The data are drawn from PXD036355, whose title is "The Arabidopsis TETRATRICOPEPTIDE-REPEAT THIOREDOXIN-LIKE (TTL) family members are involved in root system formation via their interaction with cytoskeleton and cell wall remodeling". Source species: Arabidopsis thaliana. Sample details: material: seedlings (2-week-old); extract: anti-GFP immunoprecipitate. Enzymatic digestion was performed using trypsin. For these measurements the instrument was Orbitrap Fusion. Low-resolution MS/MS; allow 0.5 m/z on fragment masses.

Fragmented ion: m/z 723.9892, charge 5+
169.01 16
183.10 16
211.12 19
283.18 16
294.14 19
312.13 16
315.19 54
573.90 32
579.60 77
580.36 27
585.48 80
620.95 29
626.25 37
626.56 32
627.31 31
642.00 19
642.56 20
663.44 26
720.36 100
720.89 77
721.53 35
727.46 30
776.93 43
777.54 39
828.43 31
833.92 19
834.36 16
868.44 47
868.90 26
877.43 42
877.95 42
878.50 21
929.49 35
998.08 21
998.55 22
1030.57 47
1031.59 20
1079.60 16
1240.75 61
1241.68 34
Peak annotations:
- 283.18: b2-H2O+
- 315.19: y3+
- 585.48: b17+++
- 620.95: y12++
- 626.25: y6+
- 642.00: b19+++
- 663.44: b13++
- 727.46: y7+
- 776.93: b15++
- 828.43: y8+
- 833.92: b16++
- 868.44: b17-H2O++
- 877.95: b17++
- 929.49: y9+
- 998.08: b20++
- 1030.57: y10+
- 1031.59: y10+ isotope
- 1079.60: b21++
- 1240.75: y12+
- 1241.68: y12+ isotope
Plausible peptides:
- DK[+57.0215]KIIGFHGSAGGNLNSLGAYFAPLTTTTPLTPAK - 0.15
- DKKIIGFH[+57.0215]GSAGGNLNSLGAYFAPLTTTTPLTPAK - 0.10
- DKK[+57.0215]IIGFHGSAGGNLNSLGAYFAPLTTTTPLTPAK - 0.05
Neutral mass: 3614.910 Da